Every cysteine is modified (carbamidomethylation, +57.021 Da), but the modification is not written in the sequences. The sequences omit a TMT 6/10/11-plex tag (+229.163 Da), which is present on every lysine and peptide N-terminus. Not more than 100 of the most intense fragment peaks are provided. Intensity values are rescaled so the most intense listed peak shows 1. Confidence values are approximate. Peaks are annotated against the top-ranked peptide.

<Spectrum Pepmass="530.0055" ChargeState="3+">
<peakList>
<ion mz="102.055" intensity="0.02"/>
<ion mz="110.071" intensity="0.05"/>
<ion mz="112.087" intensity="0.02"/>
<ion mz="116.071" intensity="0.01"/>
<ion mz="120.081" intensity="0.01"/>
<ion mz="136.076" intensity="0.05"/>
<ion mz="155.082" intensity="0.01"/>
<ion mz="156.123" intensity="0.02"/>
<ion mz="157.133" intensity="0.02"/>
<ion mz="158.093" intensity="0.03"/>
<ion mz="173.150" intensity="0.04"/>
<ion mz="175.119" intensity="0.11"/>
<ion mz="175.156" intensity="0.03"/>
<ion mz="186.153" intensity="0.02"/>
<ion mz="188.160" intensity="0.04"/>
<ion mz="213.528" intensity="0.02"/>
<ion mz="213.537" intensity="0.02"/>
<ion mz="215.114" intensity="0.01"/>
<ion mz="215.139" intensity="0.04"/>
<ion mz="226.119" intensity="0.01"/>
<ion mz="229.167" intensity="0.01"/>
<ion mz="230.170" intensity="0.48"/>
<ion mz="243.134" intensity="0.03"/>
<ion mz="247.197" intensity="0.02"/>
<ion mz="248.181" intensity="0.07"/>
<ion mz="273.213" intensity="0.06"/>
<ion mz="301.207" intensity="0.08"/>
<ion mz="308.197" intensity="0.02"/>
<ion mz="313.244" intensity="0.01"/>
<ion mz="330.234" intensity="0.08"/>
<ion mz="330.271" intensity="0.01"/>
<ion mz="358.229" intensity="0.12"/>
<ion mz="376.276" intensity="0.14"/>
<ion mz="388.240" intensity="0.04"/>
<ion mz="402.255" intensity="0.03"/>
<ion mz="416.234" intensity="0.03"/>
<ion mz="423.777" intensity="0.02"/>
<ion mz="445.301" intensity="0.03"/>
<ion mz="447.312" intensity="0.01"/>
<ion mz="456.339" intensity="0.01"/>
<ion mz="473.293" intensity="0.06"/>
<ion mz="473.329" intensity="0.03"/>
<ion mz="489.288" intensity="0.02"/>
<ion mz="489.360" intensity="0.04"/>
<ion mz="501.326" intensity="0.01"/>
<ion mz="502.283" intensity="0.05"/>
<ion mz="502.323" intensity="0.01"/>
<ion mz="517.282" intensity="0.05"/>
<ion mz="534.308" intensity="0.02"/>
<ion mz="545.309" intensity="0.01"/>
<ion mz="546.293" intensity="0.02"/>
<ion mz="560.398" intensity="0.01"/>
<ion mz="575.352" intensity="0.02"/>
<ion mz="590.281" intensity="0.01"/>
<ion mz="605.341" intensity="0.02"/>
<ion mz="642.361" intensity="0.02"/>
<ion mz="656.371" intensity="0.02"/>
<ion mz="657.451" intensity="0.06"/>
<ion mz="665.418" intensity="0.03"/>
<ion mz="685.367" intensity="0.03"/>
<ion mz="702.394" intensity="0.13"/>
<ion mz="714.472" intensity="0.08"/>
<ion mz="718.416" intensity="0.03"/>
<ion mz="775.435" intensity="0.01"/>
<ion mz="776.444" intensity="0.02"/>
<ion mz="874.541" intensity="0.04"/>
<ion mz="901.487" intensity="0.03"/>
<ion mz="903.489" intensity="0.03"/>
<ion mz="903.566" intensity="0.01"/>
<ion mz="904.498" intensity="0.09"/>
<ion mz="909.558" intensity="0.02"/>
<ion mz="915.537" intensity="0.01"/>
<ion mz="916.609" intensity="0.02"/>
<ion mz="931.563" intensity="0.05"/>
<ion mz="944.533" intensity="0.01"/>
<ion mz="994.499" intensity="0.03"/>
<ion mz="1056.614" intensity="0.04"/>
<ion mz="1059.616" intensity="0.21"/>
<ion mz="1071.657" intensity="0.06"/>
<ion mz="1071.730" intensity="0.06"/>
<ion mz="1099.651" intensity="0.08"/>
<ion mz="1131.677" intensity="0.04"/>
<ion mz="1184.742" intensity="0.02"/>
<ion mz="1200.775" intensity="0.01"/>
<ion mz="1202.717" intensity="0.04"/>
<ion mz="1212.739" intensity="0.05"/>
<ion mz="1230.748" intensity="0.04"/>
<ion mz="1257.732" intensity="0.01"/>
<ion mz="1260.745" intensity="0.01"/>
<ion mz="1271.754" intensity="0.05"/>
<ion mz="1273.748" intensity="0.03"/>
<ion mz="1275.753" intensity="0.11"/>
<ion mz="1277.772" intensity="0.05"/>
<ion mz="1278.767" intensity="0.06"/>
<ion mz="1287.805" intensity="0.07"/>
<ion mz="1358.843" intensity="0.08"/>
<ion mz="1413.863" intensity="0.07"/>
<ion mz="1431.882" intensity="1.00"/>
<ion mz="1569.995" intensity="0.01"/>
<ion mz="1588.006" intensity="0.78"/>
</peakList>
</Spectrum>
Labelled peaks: 376.276 -> y1 +K | 489.360 -> y2 +L | 560.398 -> y3 +A | 657.451 -> y4 +P | 714.472 -> y5 +G | 1071.730 -> y6 +K | 1200.775 -> y7 +E | 1287.805 -> y8 +S | 301.207 -> b1 +A | 388.240 -> b2 +S | 517.282 -> b3 +E | 874.541 -> b4 +K | 931.563 -> b5 +G | 1099.651 -> b7 +PA | 1212.739 -> b8 +L | 273.213 -> a1 | 489.288 -> a3 | 903.566 -> a5 | 1071.657 -> a7 | 1184.742 -> a8 | 1588.006 -> precursor | 102.055 -> Imm-E | 230.170 -> tag ion
Candidate: ASEKGPALK (0.99)
Formula: C63[13C]12H129N14[15N]3O19 | Monoisotopic mass: 1586.9964 Da | Share of listed intensity explained: 39% | Bond coverage: 8 of 8 | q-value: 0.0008 | Source protein: Phosphatidylinositol 4-kinase alpha (PI4KA, P42356) | Residues: 751-759 | Measured neutral mass: 1586.995 Da

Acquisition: The biological material was derived from Homo sapiens. Conditions of this sample: material: esophageal biopsy; multiplexed: Barrett's esophagus, paired adjacent normal and non-Barrett's control biopsies. The protein sample was treated with trypsin for digestion. Analysis was carried out on Q Exactive HF-X. Processing: isotope clusters collapsed and converted to charge 1; other peaks left as measured.